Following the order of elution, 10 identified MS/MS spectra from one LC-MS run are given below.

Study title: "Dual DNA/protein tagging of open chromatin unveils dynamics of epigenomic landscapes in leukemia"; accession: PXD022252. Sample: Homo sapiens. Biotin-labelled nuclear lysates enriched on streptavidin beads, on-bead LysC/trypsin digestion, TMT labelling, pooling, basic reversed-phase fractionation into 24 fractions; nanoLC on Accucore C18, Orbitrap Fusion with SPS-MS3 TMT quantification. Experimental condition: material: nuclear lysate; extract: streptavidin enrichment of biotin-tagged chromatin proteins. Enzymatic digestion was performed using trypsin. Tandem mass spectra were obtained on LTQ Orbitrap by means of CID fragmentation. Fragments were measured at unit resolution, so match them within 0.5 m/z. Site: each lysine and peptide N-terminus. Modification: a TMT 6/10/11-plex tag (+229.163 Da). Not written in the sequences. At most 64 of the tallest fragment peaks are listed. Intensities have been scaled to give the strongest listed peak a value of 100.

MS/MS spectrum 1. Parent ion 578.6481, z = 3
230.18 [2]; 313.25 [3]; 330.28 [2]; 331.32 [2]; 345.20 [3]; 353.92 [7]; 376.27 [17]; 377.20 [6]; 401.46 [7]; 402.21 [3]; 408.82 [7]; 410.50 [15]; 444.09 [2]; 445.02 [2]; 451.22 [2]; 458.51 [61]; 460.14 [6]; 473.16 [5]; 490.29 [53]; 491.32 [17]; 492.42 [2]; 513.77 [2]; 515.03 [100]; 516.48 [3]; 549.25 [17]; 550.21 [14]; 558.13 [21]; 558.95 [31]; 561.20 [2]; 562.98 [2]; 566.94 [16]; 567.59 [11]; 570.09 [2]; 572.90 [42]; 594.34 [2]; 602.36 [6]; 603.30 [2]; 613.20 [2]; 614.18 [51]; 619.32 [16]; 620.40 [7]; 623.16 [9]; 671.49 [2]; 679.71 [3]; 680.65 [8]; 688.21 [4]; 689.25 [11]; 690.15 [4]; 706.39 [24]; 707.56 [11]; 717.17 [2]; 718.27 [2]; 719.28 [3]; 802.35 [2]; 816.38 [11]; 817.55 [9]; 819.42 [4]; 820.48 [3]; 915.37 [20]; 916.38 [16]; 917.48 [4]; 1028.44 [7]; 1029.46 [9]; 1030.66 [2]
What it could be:
* DNEEVVLSENK [99%]
Modified residues: only the fixed ones
Matched intensity: 66%
Protein: Centromere protein Q (CENPQ, Q7L2Z9)
Order not shown by the fragments: N2-E4
Ion assignments: 376.27: y1, 490.29: y2, 619.32: y3, 706.39: y4, 819.42: y5, 410.50: y5++, 345.20: b1, 717.17: b4, 816.38: b5, 408.82: b5++, 915.37: b6, 458.51: b6++, 1028.44: b7, 515.03: b7++, 558.13: b8++, 623.16: b9++, 602.36: y3-NH3, 549.25: b8-H2O++, 689.25: y4-NH3 or a4, 572.90: parent-H2O+++, 377.20: y1 13C, 491.32: y2 13C, 603.30: y3-NH3 13C, 620.40: y3 13C, 707.56: y4 13C

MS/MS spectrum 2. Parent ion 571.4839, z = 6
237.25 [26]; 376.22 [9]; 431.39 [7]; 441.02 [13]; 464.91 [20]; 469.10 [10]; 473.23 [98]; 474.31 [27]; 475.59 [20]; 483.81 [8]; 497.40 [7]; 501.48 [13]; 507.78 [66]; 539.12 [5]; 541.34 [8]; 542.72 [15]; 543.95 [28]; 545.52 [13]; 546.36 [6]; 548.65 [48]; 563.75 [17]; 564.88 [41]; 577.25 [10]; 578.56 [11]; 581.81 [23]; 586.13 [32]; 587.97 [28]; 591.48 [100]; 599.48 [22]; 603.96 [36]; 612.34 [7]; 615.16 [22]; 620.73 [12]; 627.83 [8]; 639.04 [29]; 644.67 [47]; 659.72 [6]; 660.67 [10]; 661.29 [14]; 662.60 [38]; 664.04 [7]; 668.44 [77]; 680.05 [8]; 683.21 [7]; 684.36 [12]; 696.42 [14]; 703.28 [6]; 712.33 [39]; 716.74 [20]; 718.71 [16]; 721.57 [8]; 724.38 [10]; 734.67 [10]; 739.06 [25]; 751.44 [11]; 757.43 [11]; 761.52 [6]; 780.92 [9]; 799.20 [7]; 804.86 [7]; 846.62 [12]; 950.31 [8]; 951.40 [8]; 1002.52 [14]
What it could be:
* ALQRPSAAAPQAENGPAAAPAVAAPAATEAPK [90%]
Modified residues: only the fixed ones
Matched intensity: 20%
Protein: Spliceosome associated factor 3, U4/U6 recycling protein (SART3, Q15020)
Order not shown by the fragments: A1-A9, P10-A12, E13-G15, P16-A21, A23-A30
Ion assignments: 376.22: y1, 473.23: y2, 237.25: y2++, 578.56: y10++, 627.83: y11++, 548.65: b9++, 696.42: b12++, 846.62: b15++, 757.43: y5-NH3, 474.31: y2 13C

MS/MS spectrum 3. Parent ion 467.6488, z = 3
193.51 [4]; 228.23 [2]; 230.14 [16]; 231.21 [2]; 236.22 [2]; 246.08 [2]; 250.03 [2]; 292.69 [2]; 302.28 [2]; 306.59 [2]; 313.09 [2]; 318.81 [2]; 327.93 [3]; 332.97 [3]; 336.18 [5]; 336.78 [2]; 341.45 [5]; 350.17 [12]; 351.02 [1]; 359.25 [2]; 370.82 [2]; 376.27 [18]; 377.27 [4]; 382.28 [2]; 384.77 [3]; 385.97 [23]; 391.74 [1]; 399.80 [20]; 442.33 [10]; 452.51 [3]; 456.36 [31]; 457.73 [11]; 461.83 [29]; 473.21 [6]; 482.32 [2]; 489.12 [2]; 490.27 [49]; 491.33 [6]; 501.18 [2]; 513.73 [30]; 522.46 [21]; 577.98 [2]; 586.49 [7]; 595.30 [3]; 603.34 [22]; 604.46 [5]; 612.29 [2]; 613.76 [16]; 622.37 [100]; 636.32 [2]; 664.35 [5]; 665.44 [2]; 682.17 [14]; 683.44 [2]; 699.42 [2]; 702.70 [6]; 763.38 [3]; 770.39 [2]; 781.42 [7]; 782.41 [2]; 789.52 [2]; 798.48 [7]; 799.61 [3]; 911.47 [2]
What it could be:
* RLISVLNK [99%]
Modified residues: only the fixed ones
Matched intensity: 46%
Protein: HBS1-like protein (HBS1L, Q9Y450)
Order not shown by the fragments: R1-I3
Ion assignments: 376.27: y1, 490.27: y2, 603.34: y3, 789.52: y5, 699.42: b4, 350.17: b4++, 798.48: b5, 399.80: b5++, 456.36: b6++, 513.73: b7++, 473.21: y2-NH3, 482.32: b2-NH3, 781.42: b5-NH3, 461.83: parent-H2O+++, 377.27: y1 13C, 491.33: y2 13C, 604.46: y3 13C, 782.41: b5-NH3 13C, 799.61: b5 13C

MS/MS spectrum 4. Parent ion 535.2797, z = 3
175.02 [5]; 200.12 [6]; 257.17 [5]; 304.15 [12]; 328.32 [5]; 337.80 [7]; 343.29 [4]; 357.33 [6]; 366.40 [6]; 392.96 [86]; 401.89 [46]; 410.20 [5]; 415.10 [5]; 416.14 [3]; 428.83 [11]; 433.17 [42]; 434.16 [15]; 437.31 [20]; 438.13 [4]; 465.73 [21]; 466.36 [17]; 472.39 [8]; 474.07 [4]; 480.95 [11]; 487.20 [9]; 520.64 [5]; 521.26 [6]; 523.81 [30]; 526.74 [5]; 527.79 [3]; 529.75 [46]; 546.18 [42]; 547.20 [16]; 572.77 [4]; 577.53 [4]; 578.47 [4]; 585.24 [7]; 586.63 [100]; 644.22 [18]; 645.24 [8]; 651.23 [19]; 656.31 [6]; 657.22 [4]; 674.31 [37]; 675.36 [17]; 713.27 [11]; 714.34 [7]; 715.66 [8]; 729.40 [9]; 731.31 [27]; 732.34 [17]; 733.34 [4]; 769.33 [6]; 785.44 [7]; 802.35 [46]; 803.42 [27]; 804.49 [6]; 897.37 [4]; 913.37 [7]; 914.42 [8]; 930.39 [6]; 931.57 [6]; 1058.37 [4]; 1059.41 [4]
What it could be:
* WDLSAQQIEER [99%]
Modified residues: only the fixed ones
Matched intensity: 63%
Protein: Thimet oligopeptidase (THOP1, P52888)
Order not shown by the fragments: W1-L3, A5-Q6
Ion assignments: 175.02: y1, 304.15: y2, 433.17: y3, 546.18: y4, 674.31: y5, 337.80: y5++, 437.31: y7++, 480.95: y8++, 644.22: b3, 731.31: b4, 930.39: b6, 465.73: b6++, 1058.37: b7, 529.75: b7++, 586.63: b8++, 651.23: b9++, 715.66: b10++, 415.10: y3-H2O, 656.31: y5-H2O, 713.27: b4-H2O, 913.37: b6-NH3, 401.89: y6++ or b5++, 802.35: y6 or b5, 434.16: y3 13C, 547.20: y4 13C, 645.24: b3 13C, 675.36: y5 13C

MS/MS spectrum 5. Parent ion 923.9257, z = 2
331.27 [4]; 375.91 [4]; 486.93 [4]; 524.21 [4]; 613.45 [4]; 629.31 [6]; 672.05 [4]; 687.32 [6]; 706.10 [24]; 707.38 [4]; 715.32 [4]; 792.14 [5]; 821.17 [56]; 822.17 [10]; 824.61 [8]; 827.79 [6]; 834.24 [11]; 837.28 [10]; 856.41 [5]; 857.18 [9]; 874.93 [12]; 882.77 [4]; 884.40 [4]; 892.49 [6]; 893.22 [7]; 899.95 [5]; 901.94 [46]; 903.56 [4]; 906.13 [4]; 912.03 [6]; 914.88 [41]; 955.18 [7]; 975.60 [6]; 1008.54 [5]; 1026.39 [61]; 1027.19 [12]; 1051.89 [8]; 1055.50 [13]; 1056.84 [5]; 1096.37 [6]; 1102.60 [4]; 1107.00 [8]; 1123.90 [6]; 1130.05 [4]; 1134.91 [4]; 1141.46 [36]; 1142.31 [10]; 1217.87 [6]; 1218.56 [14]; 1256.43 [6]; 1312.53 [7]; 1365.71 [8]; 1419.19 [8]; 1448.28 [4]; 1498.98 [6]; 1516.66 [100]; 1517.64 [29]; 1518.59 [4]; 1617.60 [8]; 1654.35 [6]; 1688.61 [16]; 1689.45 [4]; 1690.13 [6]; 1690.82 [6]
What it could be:
* TPYDDAYYFYGSR [99%]
Modified residues: only the fixed ones
Matched intensity: 56%
Protein: Centrosome and spindle pole-associated protein 1 (CSPP1, Q1MSJ5)
Order not shown by the fragments: P2-Y3, Y10-R13
Ion assignments: 629.31: y5, 1026.39: y8, 1141.46: y9, 1256.43: y10, 1516.66: y12, 331.27: b1, 706.10: b4, 821.17: b5, 892.49: b6, 1055.50: b7, 1218.56: b8, 1365.71: b9, 1008.54: y8-H2O, 914.88: parent-H2O++, 822.17: b5 13C, 1142.31: y9 13C, 1517.64: y12 13C

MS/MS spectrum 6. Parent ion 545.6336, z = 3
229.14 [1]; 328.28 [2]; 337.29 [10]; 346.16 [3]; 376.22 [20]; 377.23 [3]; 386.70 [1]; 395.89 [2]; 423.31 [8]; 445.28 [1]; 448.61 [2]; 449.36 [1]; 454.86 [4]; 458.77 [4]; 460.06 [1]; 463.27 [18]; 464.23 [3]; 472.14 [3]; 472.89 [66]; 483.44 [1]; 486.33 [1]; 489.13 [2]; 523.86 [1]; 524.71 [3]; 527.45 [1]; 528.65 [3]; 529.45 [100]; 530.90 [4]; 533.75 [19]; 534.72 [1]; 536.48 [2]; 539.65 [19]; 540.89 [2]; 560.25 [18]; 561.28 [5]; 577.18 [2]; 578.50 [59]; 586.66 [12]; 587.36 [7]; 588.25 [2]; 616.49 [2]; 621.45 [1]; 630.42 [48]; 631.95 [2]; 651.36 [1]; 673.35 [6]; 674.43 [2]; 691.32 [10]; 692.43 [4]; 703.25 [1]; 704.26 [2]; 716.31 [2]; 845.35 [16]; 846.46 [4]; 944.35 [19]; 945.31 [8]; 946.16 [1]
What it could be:
* EEVEEVLDSK [99%]
Modified residues: only the fixed ones
Matched intensity: 84%
Protein: Retinoic acid-induced protein 1 (RAI1, Q7Z5J4)
Order not shown by the fragments: E1-V3
Ion assignments: 376.22: y1, 463.27: y2, 578.50: y3, 691.32: y4, 346.16: y4++, 395.89: y5++, 524.71: y7++, 587.36: b3, 716.31: b4, 845.35: b5, 423.31: b5++, 944.35: b6, 472.89: b6++, 529.45: b7++, 586.66: b8++, 630.42: b9++, 560.25: y3-H2O, 673.35: y4-H2O, 539.65: parent-H2O+++, 377.23: y1 13C, 464.23: y2 13C, 588.25: b3 13C, 674.43: y4-H2O 13C, 692.43: y4 13C, 846.46: b5 13C, 945.31: b6 13C

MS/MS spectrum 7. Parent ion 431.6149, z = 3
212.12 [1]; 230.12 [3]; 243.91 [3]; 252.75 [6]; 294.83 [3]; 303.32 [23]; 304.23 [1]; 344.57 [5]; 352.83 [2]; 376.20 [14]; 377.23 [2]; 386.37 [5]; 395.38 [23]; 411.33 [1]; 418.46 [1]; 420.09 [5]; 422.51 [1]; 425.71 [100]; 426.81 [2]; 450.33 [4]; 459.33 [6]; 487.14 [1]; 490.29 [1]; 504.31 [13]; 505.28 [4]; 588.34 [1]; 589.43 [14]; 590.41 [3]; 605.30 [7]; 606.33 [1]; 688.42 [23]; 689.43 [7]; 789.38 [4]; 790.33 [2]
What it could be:
* FLVVTQK [99%]
Modified residues: only the fixed ones
Matched intensity: 86%
Protein: E3 ubiquitin-protein ligase HUWE1 (HUWE1, Q7Z6Z7)
Order not shown by the fragments: F1-L2
Ion assignments: 376.20: y1, 504.31: y2, 252.75: y2++, 605.30: y3, 303.32: y3++, 352.83: y4++, 490.29: b2, 589.43: b3, 688.42: b4, 789.38: b5, 395.38: b5++, 386.37: b5-H2O++, 425.71: parent-H2O+++, 505.28: y2 13C, 590.41: b3 13C, 606.33: y3 13C, 689.43: b4 13C, 790.33: b5 13C

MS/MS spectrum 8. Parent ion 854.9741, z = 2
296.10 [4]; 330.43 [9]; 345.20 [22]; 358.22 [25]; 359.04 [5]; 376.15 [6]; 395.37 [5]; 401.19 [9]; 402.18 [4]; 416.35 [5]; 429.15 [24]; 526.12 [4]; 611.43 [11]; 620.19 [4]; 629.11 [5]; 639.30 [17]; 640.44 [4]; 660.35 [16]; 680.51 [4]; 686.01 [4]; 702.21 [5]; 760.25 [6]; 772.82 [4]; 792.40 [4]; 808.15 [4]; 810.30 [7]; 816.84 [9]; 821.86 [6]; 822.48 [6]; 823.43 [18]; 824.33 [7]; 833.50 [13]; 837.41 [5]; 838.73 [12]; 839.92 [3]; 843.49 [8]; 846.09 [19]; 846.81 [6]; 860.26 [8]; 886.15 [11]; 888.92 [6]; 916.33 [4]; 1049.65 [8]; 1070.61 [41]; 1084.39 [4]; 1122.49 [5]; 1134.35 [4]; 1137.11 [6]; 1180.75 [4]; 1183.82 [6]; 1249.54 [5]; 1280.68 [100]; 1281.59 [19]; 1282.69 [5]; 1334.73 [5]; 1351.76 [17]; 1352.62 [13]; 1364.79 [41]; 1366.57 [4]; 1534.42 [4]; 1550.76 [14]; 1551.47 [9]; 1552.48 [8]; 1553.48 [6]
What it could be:
* QAPLPSPESLDLGR [99%]
Modified residues: only the fixed ones
Matched intensity: 65%
Protein: Nuclear factor of activated T-cells, cytoplasmic 3 (NFATC3, Q12968)
Order not shown by the fragments: P5-S6, S9-L10, L12-R14
Ion assignments: 345.20: y3, 660.35: y6, 395.37: y7++, 1070.61: y10, 1280.68: y12, 1351.76: y13, 358.22: b1, 429.15: b2, 526.12: b3, 639.30: b4, 823.43: b6, 1049.65: b8, 1249.54: b10, 1364.79: b11, 1334.73: y13-NH3, 330.43: a1, 401.19: a2, 611.43: a4, 846.09: parent-H2O++, 359.04: b1 13C, 640.44: b4 13C, 824.33: b6 13C, 1281.59: y12 13C, 1352.62: y13 13C

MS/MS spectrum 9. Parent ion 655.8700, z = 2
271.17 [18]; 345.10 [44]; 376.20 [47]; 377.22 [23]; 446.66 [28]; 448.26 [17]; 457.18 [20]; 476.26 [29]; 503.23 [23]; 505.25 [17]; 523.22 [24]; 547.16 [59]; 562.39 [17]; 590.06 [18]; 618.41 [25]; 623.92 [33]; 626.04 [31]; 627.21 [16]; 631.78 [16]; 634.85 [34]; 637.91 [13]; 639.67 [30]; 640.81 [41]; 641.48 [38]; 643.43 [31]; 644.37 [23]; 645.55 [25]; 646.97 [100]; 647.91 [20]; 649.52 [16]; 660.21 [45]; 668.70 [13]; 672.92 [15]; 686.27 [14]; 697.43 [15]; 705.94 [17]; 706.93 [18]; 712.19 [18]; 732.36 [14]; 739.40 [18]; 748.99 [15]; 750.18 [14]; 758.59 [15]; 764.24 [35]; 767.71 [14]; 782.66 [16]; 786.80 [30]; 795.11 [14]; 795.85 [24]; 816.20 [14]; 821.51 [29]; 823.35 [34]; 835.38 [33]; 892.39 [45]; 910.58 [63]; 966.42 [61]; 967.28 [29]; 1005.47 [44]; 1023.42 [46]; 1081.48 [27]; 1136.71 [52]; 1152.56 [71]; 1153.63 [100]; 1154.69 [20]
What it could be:
* DMALYSLLR [99%]
Modified residues: only the fixed ones
Matched intensity: 30%
Protein: GPI-N-acetylgalactosamine transferase PGAP4 (PGAP4, Q9BRR3)
Order not shown by the fragments: S6-L7, L8-R9
Ion assignments: 764.24: y6, 835.38: y7, 966.42: y8, 345.10: b1, 476.26: b2, 547.16: b3, 660.21: b4, 823.35: b5, 1023.42: b7, 1005.47: b7-H2O, 448.26: a2, 646.97: parent-H2O++, 967.28: y8 13C

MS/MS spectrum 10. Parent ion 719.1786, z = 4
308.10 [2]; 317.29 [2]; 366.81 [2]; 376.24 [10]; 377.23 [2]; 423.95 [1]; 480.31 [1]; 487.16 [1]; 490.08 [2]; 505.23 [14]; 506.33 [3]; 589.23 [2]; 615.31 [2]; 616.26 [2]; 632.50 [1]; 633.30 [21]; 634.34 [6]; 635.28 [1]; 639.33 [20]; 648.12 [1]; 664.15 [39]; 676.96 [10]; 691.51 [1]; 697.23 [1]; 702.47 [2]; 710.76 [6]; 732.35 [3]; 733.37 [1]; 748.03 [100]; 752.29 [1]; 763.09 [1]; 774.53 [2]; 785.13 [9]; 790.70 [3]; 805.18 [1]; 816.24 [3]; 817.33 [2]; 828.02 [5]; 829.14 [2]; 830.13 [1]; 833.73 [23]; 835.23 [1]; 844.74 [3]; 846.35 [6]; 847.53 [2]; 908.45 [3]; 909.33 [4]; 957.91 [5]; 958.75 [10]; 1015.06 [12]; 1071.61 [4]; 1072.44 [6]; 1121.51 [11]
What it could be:
* AIELEAIKPTYQVLNVQEK [99%]
Modified residues: only the fixed ones
Matched intensity: 44%
Protein: Nostrin (NOSTRIN, Q8IVI9)
Order not shown by the fragments: A1-K8, P9-Q12
Ion assignments: 376.24: y1, 505.23: y2, 633.30: y3, 732.35: y4, 846.35: y5, 774.53: y11++, 664.15: b8++, 908.45: b12++, 957.91: b13++, 1015.06: b14++, 1071.61: b15++, 1121.51: b16++, 615.31: y3-H2O, 639.33: b4-NH3, 377.23: y1 13C, 506.33: y2 13C, 634.34: y3 13C, 733.37: y4 13C, 847.53: y5 13C